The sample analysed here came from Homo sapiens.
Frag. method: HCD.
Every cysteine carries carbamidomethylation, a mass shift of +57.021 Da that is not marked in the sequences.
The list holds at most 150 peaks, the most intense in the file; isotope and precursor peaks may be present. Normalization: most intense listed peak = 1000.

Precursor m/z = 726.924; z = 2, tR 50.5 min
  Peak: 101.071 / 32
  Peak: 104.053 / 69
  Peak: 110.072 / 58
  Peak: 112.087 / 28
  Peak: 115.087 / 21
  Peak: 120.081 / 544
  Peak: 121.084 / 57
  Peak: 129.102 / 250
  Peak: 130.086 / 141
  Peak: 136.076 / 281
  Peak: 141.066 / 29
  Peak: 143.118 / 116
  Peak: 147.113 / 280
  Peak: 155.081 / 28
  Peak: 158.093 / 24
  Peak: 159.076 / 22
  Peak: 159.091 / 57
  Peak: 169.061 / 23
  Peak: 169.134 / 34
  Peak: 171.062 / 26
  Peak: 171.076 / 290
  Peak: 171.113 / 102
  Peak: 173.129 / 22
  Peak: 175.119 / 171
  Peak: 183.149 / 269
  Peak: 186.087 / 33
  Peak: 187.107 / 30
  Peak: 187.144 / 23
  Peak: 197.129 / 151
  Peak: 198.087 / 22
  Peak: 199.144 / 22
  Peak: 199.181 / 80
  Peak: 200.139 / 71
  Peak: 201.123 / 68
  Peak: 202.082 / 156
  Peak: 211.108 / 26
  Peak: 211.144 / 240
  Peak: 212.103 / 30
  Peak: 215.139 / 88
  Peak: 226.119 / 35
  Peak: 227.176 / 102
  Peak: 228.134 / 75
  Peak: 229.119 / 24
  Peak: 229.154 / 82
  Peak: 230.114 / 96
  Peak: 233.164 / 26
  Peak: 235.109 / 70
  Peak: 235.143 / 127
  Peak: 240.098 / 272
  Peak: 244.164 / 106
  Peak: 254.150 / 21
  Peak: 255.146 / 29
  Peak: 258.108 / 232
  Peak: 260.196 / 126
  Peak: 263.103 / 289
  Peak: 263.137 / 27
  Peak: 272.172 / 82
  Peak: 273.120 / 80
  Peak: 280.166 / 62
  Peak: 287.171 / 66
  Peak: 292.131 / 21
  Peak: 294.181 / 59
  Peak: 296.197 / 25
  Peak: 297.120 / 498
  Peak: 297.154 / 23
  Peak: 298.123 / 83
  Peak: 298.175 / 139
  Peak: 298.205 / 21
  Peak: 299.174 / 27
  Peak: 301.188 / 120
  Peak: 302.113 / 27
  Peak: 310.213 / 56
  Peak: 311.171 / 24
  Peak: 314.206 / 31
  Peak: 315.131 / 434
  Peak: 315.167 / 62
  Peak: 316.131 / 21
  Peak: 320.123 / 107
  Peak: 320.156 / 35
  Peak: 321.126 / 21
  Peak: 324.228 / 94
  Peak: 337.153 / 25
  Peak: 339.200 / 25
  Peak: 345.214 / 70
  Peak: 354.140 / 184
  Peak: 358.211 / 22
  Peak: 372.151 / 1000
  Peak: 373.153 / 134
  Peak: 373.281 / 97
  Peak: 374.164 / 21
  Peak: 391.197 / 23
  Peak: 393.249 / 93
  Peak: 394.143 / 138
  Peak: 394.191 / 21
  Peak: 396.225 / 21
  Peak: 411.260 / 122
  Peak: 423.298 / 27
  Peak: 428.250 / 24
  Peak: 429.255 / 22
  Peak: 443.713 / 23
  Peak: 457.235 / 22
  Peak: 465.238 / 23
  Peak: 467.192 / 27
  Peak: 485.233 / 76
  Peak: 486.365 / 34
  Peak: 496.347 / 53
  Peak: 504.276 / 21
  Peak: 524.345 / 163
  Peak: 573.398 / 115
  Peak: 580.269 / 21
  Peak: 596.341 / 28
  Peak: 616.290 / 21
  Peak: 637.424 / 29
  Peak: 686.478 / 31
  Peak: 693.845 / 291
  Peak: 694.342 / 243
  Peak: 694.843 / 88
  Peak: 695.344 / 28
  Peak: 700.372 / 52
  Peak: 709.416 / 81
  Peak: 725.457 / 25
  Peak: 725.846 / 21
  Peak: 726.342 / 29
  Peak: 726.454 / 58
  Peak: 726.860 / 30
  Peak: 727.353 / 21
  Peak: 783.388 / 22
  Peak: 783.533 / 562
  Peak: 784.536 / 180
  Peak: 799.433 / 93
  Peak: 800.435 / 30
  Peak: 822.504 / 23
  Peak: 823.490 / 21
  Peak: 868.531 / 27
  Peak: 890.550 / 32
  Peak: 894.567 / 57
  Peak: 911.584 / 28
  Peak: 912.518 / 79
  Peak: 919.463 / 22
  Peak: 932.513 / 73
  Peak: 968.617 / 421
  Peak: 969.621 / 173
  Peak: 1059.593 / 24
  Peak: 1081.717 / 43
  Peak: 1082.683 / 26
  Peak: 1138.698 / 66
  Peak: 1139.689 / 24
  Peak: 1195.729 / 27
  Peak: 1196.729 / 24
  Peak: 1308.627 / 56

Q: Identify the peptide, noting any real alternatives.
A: {"(ac)-GASGGIGQPLSLLLK": "99%"}

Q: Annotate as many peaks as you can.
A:
- 147.11: y1
- 260.20: y2
- 373.28: y3
- 486.37: y4
- 573.40: y5
- 686.48: y6
- 783.53: y7
- 911.58: y8
- 968.62: y9
- 1195.73: y12
- 171.08: b2
- 258.11: b3
- 315.13: b4
- 372.15: b5
- 485.23: b6
- 129.10: y1-H2O
- 130.09: y1-NH3
- 894.57: y8-NH3
- 240.10: b3-H2O
- 297.12: b4-H2O
- 354.14: b5-H2O
- 230.11: a3
- 141.07: internal AS-H2O
- 143.12: internal GI-CO
- 158.09: internal GQ-CO
- 159.08: internal AS
- 171.11: internal GI
- 173.13: internal LS-CO
- 183.15: internal PL-CO
- 186.09: internal GQ
- 199.18: internal LL-CO
- 201.12: internal LS
- 202.08: internal SGG
- 211.14: internal PL
- 226.12: internal QP
- 227.18: internal LL
- 228.13: internal GGI
- 273.12: internal ASGG
- 280.17: internal PLS-H2O
- 296.20: internal LSL-H2O
- 298.18: internal PLS
- 314.21: internal LSL
- 315.17: internal SGGI
- 339.20: internal QPL
- 396.23: internal IGQP
- 411.26: internal PLSL
- 524.35: internal PLSLL
- 637.42: internal PLSLLL
- 101.07: imm. Q
- 298.12: b4-H2O 13C
- 316.13: b4 13C
- 373.15: b5 13C
- 784.54: y7 13C
- 969.62: y9 13C
- 1196.73: y12 13C

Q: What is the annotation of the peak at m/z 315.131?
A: m/z 315.131 is identified as b4, representing the first 4 residues (GASG), charge 1+.

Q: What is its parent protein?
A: Malate dehydrogenase, mitochondrial (MDH2, P40926), residues 31 to 45.

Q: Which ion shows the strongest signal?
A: The m/z 372.151 peak is b5, meaning the first 5 residues (GASGG), charge 1+.